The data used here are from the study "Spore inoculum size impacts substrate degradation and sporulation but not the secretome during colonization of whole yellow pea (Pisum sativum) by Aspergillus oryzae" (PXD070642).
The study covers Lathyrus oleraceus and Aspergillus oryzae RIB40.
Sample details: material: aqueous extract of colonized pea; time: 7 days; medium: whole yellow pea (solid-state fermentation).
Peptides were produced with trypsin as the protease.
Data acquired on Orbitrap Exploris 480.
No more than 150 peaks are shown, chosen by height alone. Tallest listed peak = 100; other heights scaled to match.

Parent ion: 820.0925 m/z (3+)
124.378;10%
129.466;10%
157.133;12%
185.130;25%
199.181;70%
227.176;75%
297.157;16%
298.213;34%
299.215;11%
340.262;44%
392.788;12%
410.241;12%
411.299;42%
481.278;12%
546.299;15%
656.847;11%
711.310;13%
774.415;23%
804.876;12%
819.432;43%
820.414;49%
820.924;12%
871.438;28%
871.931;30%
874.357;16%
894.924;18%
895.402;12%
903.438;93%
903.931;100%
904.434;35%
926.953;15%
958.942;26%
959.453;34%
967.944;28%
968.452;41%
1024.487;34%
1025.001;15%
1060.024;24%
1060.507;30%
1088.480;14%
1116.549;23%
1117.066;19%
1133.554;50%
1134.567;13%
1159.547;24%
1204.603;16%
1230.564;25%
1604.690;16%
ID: LLLAIEPTAANM[Oxidation]APFDLDRNEK
Estimated confidence: 90%
Modifications: oxidation on M12; Chemical formula: C108H176N28O35S; Calculated monoisotopic mass: 2457.2574 Da; Protein: DNA, SC001 (AO090001000406, Q2UND8); Residues: 286-307; Taxon: Aspergillus oryzae
Assignments: 546.299 y4 | 774.415 y6 +LD | 1133.554 y9 +PFD | 1204.603 y10 +A | 903.438 y16²⁺ | 967.944 y17²⁺ +E | 1024.487 y18²⁺ +I | 1060.024 y19²⁺ +A | 1116.549 y20²⁺ +L | 227.176 b2 +LL | 340.262 b3 +L | 411.299 b4 +A | 871.438 y7-H2O | 894.924 y16-NH3²⁺ | 958.942 y17-H2O²⁺ | 959.453 y17-NH3²⁺ | 199.181 a2 | 157.133 int. LA-CO | 185.130 int. LA | 298.213 int. LLA | 299.215 int. LLA+i | 968.452 y17²⁺+i | 1134.567 y9+i